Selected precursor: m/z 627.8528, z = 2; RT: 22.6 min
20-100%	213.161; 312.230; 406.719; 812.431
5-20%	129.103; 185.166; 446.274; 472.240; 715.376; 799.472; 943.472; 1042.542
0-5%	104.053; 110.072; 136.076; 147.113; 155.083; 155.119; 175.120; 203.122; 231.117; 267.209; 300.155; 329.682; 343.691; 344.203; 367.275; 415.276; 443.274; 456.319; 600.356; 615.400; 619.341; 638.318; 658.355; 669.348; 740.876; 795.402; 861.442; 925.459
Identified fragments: 175.120 y1 +R, 446.274 y4 +TAV, 658.355 y6 +PD, 329.682 y6^2, 715.376 y7 +G, 812.431 y8 +P, 406.719 y8^2, 943.472 y9 +M, 472.240 y9^2, 1042.542 y10 +V, 213.161 b2 +VL, 312.230 b3 +V, 443.274 b4 +M, 795.402 y8-NH3, 925.459 y9-H2O, 185.166 a2, 415.276 a4, 619.341 parent-NH3^2, 155.083 internal PG, 203.122 internal VM-CO, 231.117 internal VM, 344.203 internal LVM, 104.053 immonium M
Likeliest peptide: VLVMPGPDTAVR [99%]
Chemical formula: C55H95N15O16S | Mass error: +8.6 ppm | Source protein: Sporulation protein YqfD (DEACI_1273, A0A8S0Y4Z4) | Position in protein: 365-376 | Neutral mass: 1253.691 Da | Residues whose order the peaks leave open: V1-L2, P7-D8, T9-V11

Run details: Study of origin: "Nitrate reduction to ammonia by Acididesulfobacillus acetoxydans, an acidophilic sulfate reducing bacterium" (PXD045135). The sample was sourced from Acididesulfobacillus acetoxydans. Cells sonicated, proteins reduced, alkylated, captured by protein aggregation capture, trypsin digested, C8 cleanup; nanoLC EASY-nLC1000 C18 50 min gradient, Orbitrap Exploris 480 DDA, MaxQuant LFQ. Sample details: strain: DSM 29876; material: cells; medium: anoxic basal medium with glycerol and yeast extract; time: mid-exponential phase; treatment: nitrate as electron acceptor (20 mM nitrate). Proteolytic enzyme: trypsin. The fragmentation method was HCD, and the measurements were made on Orbitrap Exploris 480.